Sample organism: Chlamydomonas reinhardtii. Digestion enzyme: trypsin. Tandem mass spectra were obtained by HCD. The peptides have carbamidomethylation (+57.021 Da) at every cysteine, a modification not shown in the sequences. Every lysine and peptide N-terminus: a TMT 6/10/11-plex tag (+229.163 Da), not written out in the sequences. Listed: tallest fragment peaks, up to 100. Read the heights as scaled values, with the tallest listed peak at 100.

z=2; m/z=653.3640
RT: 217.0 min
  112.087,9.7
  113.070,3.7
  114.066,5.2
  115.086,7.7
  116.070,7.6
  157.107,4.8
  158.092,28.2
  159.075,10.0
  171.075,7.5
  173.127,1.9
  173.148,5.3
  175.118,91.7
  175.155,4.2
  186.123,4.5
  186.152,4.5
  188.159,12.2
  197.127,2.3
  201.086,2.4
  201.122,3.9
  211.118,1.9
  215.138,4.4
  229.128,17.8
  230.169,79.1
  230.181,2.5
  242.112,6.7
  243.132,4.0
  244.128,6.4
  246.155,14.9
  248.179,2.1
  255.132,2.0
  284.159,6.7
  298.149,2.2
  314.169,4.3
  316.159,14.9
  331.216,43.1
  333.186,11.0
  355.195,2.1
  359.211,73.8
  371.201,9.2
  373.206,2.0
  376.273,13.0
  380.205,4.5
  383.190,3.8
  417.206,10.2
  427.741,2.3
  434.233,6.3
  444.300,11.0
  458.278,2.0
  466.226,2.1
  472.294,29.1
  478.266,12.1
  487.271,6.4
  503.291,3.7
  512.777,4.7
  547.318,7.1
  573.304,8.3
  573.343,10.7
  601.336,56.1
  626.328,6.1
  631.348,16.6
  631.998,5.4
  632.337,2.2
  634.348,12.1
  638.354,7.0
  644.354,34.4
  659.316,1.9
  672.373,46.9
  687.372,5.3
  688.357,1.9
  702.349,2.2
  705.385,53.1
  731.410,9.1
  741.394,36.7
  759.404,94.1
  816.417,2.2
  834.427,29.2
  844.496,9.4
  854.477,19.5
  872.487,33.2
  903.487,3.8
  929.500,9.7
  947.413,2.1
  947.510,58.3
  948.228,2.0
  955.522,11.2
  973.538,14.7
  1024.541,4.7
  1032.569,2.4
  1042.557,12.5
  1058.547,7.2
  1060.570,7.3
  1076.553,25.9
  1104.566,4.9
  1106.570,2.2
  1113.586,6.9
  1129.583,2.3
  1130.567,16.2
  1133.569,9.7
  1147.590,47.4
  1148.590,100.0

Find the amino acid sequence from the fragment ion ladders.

Precursor neutral mass is 1304.713 Da (m/z 653.3640, charge state 2+).

Take water plus a proton (19.018) as the start and read the y series from the C-terminus:
y1 175.118: +156.100 = R
y2 246.155: +71.037 = A
y3 333.186: +87.031 = S
y4 434.233: +101.047 = T
y5 547.318: +113.085 = L/I
y6 634.348: +87.030 = S
y7 705.385: +71.037 = A
y8 834.427: +129.042 = E
y9 947.510: +113.083 = L/I
MH+ exceeds the last y ion by 358.21, corresponding to E with the terminal +229.16

b ladder as read from the N-terminus, with a proton (1.007) as the base:
b1 359.211: +358.204 = E with the terminal +229.16
b2 472.294: +113.083 = L/I
b3 601.336: +129.042 = E
b4 672.373: +71.037 = A
b5 759.404: +87.031 = S
b6 872.487: +113.083 = L/I
b7 973.538: +101.051 = T
b8 1060.570: +87.032 = S
Going from the last b ion to the whole peptide (MH+ minus water): 227.14 = a gap that fits A + R, or L/I + N, or Q + V (order open)

The peptide that matches is ELEASLTSAR, with a calculated mass of 1304.714 Da. These steps cannot tell L from I.

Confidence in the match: 99%
Peak labels:
imm. R-NH3 112.087
y_1-H2O 157.107
y_1-NH3 158.092
internal-AS 159.075
internal-SL-CO 173.127
y_1 175.118
internal-LT-H2O 197.127
internal-EA 201.086
internal-SL 201.122
internal-LT 215.138
y_2-NH3 229.128
intact tag 230.169
internal-LE 243.132
y_2 246.155
internal-LEA 314.169
y_3-NH3 316.159
a_1 331.216
y_3 333.186
b_1 359.211
internal-ASLT 373.206
y_4-NH3 417.206
y_4 434.233
a_2 444.300
b_2 472.294
y_5 547.318
a_3 573.343
b_3 601.336
y_6 634.348
parent-H2O^2 644.354
b_4 672.373
y_7-H2O 687.372
y_7-NH3 688.357
y_7 705.385
a_5 731.410
b_5-H2O 741.394
b_5 759.404
y_8-H2O 816.417
y_8 834.427
a_6 844.496
b_6-H2O 854.477
b_6 872.487
y_9-H2O 929.500
y_9 947.510
b_7-H2O 955.522
b_7 973.538
a_8 1032.569
b_8-H2O 1042.557
b_8 1060.570
b_9-H2O 1113.586